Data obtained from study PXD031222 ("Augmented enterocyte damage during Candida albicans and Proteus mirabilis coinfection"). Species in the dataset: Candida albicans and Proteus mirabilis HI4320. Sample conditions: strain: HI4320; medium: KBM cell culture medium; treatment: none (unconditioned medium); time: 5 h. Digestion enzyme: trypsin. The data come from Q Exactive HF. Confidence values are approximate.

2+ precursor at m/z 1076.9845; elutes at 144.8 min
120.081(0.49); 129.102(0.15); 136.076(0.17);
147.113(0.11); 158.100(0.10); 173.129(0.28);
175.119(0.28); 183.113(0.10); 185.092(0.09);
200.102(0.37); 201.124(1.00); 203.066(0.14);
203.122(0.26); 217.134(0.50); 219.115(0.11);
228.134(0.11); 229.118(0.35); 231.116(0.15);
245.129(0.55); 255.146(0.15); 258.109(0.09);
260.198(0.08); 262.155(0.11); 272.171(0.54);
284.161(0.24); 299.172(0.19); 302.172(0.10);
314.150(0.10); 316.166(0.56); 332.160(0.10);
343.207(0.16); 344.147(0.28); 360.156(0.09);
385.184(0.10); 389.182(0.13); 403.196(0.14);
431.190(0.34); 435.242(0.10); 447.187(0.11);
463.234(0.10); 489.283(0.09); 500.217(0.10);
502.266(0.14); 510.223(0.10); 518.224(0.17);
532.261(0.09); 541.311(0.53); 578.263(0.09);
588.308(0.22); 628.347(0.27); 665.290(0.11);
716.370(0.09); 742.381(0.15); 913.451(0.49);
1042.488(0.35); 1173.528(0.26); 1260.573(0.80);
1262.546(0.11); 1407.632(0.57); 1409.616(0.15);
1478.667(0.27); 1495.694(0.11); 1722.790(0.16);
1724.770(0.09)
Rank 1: DIDSPFAFSMEGNNSPTAPR [99%]
Molecular formula: C92H137N25O33S; Theoretical neutral mass: 2151.9531 Da; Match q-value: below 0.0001; Source protein: NADH-quinone oxidoreductase (nuoG, B4EZC5); Organism: Proteus mirabilis; Neutral mass: 2151.954 Da; Order not shown by the fragments: D1-I2, P5-F6, G12-N13, P16-T17
Ion assignments:
m/z 120.081: immonium F
m/z 175.119: y1
m/z 185.092: internal-SP
m/z 201.124: a2
m/z 203.066: internal-DS
m/z 217.134: internal-PF-CO
m/z 229.118: b2
m/z 245.129: internal-PF
m/z 255.146: y2-NH3
m/z 272.171: y2
m/z 314.150: internal-SPF-H2O
m/z 316.166: internal-PFA
m/z 332.160: internal-SPF
m/z 343.207: y3
m/z 344.147: b3
m/z 403.196: internal-SPFA
m/z 447.187: internal-DSPF
m/z 463.234: internal-PFAF
m/z 510.223: b5-H2O
m/z 541.311: y5
m/z 578.263: y11-H2O^2
m/z 628.347: y6
m/z 742.381: y7
m/z 913.451: y9
m/z 1042.488: y10
m/z 1173.528: y11
m/z 1260.573: y12
m/z 1407.632: y13
m/z 1478.667: y14
m/z 1722.790: y16